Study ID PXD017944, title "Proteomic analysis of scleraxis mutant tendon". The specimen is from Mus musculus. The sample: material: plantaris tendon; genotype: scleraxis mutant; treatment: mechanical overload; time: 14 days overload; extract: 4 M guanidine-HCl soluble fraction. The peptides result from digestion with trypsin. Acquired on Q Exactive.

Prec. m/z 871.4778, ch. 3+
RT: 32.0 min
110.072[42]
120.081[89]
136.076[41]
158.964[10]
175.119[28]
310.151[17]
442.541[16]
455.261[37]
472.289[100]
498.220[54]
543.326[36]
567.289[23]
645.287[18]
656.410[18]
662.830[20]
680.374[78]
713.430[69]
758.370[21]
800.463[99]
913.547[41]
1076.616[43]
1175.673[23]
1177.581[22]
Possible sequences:
1) TAHISGLPPSTDFIVYLSGIAPSIR: 99%
PTMs: none
Chemical formula: C120H190N30O35
Calculated mass: 2611.4010 Da
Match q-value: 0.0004
Protein: Tenascin (Tnc, Q80YX1)
Location: 1401-1425
Organism: Mus musculus
Measured neutral mass: 2611.412 Da
Peak identities:
  110.07 H immonium
  120.08 F immonium
  136.08 Y immonium
  175.12 y1
  310.15 b3
  455.26 y4-NH3
  472.29 y4
  498.22 internal PPSTD
  543.33 y5
  567.29 b6
  645.29 internal PPSTDF
  656.41 y6
  662.83 b13^2
  680.37 b7
  713.43 y7
  800.46 y8
  913.55 y9
  1076.62 y10
  1175.67 y11
  1177.58 b12